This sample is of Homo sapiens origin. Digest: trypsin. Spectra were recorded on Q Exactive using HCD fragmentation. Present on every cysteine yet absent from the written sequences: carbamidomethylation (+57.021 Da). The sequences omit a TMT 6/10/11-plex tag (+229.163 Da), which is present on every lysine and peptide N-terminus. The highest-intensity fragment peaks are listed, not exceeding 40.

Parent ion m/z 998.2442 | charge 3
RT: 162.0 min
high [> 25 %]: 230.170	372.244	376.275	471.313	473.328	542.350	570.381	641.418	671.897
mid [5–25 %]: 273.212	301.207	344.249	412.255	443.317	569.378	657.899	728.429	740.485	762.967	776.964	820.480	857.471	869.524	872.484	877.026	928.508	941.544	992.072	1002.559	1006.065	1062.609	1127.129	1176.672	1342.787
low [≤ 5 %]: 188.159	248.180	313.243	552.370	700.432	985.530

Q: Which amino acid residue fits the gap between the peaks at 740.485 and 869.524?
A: Subtraction gives 129.039, which matches the residue mass of glutamate (E) (129.043).

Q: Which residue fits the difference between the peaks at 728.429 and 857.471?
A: Observed difference: 129.042. Matching residue: glutamate (E). Residue mass: 129.043.

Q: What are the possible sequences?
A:
1) AAVAWEAGKPLSIEEIEVAPPK (0.99)

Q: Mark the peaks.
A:
| m/z | ion |
|---|---|
| 230.170 | whole tag |
| 273.212 | a1+ |
| 301.207 | b1+ |
| 344.249 | a2+ |
| 372.244 | b2+ |
| 376.275 | y1+ |
| 443.317 | a3+ |
| 471.313 | b3+ |
| 473.328 | y2+ |
| 542.350 | b4+ |
| 552.370 | y3-H2O+ |
| 570.381 | y3+ |
| 641.418 | y4+ |
| 671.897 | b9++ |
| 700.432 | a5+ |
| 728.429 | b5+ |
| 740.485 | y5+ |
| 776.964 | b11++ |
| 820.480 | b12++ |
| 857.471 | b6+ |
| 869.524 | y6+ |
| 877.026 | b13++ |
| 928.508 | b7+ |
| 941.544 | b14++ |
| 985.530 | b8+ |
| 1006.065 | b15++ |
| 1062.609 | b16++ |
| 1127.129 | b17++ |
| 1176.672 | b18++ |
| 1342.787 | b9+ |

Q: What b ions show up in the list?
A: b1, b2, b3, b4, b5, b6, b7, b8, b9, b11, b12, b13, b14, b15, b16, b17 and b18.

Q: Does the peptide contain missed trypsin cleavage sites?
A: Missed cleavages: none.